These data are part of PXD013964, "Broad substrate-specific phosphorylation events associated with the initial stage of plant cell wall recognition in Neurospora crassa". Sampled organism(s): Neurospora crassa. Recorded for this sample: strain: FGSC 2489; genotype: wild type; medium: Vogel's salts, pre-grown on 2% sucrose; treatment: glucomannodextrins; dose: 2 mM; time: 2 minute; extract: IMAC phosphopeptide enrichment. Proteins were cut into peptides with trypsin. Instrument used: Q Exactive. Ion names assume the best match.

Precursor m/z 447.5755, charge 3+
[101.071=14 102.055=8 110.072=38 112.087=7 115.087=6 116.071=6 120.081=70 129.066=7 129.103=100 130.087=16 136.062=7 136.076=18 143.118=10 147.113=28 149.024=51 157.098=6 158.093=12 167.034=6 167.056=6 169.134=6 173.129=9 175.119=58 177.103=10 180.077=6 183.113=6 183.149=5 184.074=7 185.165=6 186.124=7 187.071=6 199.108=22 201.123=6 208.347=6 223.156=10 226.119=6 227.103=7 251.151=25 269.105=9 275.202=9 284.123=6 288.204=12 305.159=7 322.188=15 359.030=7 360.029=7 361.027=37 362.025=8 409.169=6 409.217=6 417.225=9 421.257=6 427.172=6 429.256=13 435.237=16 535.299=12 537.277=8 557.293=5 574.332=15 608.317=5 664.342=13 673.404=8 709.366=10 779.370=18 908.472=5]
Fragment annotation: [(175.119, "y1+"), (110.072, "H immonium"), (574.332, "y5+"), (101.071, "Q immonium"), (288.204, "y2+"), (158.093, "y1-NH3+"), (269.105, "b2+"), (673.404, "y6+"), (112.087, "R-NH3 immonium"), (186.124, "y3-H2O++"), (427.172, "b4+"), (409.169, "b4-H2O+")]
First choice: HMASLQVGQTIR
Match probability: 99%
Other possibilities: none
PTMs: none
Elemental formula: C56H97N19O17S
Precursor error: +1.2 ppm
Explained intensity: 21%
Cleavages seen: 6 of 11
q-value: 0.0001
Protein: NADH-cytochrome b5 reductase 1 (cbr1, Q7RXL1)
Taxon: Neurospora crassa
Precursor neutral mass: 1339.705 Da